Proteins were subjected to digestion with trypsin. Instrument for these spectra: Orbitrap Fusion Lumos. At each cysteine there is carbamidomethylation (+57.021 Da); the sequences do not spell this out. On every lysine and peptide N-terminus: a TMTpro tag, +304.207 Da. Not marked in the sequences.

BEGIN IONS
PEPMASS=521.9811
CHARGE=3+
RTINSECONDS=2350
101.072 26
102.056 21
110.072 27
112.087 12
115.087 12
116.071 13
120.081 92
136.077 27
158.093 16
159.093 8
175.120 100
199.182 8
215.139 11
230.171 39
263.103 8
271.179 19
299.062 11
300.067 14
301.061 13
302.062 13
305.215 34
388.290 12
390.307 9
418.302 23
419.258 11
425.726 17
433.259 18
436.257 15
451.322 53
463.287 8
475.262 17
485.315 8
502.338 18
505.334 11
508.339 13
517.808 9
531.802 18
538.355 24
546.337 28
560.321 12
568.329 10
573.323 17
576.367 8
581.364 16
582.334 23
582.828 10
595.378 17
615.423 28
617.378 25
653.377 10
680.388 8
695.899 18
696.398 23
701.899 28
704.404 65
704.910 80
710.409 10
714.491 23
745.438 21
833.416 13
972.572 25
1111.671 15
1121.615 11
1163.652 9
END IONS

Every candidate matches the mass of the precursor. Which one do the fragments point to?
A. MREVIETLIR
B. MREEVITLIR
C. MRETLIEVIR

Answer: B (MREEVITLIR).

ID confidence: 0.99
Ions assigned: imm E 102.056, imm R-NH3 112.087, y1-NH3 158.093, y1 175.120, y2-NH3 271.179, whole tag 305.215, b4²⁺ 425.726, b1 436.257, b5²⁺ 475.262, y4-NH3 485.315, y4 502.338, b6²⁺ 531.802, b7-H2O²⁺ 573.323, b7²⁺ 582.334, y5 615.423, y6 714.491, b4-NH3 833.416, y8 972.572, b7 1163.652